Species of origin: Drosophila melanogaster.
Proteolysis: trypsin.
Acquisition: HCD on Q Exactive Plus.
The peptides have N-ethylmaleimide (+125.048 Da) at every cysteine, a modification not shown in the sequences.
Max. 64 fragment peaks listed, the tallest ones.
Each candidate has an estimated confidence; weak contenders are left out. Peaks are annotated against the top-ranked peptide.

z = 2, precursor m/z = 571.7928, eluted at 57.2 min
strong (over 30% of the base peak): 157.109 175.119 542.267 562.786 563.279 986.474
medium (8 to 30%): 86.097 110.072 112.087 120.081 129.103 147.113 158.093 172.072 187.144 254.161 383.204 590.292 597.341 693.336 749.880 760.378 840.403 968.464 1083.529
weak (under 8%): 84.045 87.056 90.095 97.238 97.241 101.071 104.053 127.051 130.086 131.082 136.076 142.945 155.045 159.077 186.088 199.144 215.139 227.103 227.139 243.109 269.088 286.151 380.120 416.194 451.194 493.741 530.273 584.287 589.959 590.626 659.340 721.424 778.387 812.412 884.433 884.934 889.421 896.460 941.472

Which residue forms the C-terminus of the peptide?
R, that is, arginine.

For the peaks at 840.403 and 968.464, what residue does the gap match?
Gap of 128.061 observed, consistent with residue mass 128.059 for glutamine (Q).

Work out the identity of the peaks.
175.119 [y1 +R] | 760.378 [y5] | 889.421 [y6 +E] | 986.474 [y7 +P] | 493.741 [y7++] | 254.161 [b2 +RP] | 383.204 [b3 +E] | 530.273 [b4 +F] | 693.336 [b5 +Y] | 840.403 [b6 +F] | 968.464 [b7 +Q] | 157.109 [y1-H2O] | 158.093 [y1-NH3] | 286.151 [y2-NH3] | 812.412 [a6] | 562.786 [precursor-H2O++] | 563.279 [precursor-NH3++] | 227.103 [internal PE] | 84.045 [imm(E-H2O)] | 101.071 [imm(Q)] | 112.087 [imm(R-NH3)] | 120.081 [imm(F)] | 136.076 [imm(Y)]

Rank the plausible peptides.
RPEFYFQR
Conf.: almost certain, 99%

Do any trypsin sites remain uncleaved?
Zero missed sites.

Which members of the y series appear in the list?
y1, y5, y6 and y7.

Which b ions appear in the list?
b2, b3, b4, b5, b6 and b7.

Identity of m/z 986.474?
m/z 986.474 is identified as y7, representing the last 7 residues (PEFYFQR), charge 1+.